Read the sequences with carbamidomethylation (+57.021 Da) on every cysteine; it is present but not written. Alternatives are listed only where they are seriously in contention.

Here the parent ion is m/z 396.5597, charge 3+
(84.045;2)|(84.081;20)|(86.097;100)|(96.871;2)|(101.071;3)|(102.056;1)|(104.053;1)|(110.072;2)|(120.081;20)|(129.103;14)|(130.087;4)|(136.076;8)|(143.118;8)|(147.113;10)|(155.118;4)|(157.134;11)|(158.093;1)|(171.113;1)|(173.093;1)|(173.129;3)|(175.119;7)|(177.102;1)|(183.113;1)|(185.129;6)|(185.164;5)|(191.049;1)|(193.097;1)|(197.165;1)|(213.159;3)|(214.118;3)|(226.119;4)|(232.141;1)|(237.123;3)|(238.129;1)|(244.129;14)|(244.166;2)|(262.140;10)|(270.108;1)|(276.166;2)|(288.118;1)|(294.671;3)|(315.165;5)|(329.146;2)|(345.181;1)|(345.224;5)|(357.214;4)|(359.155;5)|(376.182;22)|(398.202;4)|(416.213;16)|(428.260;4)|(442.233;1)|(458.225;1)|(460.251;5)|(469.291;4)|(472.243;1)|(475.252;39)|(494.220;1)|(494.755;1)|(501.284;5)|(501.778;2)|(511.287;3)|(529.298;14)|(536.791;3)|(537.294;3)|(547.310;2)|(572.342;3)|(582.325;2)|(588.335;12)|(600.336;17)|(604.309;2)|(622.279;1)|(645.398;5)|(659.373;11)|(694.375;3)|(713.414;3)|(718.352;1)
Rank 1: LGSTIGAIAQEK
Probability correct: 0.80
Also possible: LGSTGIAIAQEK [0.05]
Measured neutral mass: 1186.657 Da
Assignments, assuming the first: 147.11: y1, 475.25: y4, 238.13: y4²⁺, 588.34: y5, 294.67: y5²⁺, 659.37: y6, 171.11: b2, 529.30: b6, 600.34: b7, 713.41: b8, 129.10: y1-H2O, 130.09: y1-NH3, 458.23: y4-NH3, 511.29: b6-H2O, 582.33: b7-H2O, 143.12: a2, 572.34: a7, 157.13: internal AI-CO, 185.13: internal AI, 329.15: internal AQE, 442.23: internal IAQE, 84.05: immonium E-H2O, 84.08: immonium K-NH3, 86.10: immonium L/I, 101.07: immonium Q, 102.06: immonium E

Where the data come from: Sample conditions: organism: Synechococcus; treatment: cyanophage infection. Digestion was done with trypsin. Peptides were fragmented with HCD and the spectra were recorded on Q Exactive.